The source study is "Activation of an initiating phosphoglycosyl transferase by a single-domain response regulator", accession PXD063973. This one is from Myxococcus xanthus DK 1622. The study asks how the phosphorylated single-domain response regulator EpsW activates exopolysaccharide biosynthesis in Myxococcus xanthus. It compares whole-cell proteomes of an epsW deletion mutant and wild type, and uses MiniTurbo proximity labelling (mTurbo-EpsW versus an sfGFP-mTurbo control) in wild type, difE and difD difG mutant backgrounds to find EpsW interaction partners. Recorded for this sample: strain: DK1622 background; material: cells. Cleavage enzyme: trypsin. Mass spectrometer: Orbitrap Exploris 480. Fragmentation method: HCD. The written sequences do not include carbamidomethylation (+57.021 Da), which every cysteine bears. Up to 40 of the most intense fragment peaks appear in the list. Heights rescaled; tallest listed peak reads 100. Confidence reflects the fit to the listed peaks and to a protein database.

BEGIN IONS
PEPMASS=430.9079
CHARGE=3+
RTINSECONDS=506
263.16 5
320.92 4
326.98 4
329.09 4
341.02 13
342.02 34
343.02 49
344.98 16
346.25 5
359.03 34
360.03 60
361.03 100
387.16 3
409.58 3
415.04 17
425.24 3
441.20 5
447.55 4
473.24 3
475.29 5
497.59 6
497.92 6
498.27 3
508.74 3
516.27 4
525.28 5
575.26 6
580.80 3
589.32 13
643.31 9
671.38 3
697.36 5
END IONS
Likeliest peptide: LKEAM[Oxidation]LNEAKK - 90%
Chemical formula: C55H99N15O18S
Intensity explained: 8%
Backbone bonds with an ion: 4 of 10
Organism: Myxococcus xanthus
Precursor neutral mass: 1289.702 Da
Peaks accounted for: y3 (346.25), y7 2+ (425.24), b8 2+ (473.24), y4 (475.29), y9-H2O 2+ (516.27), y10-NH3 2+ (580.80), y5 (589.32)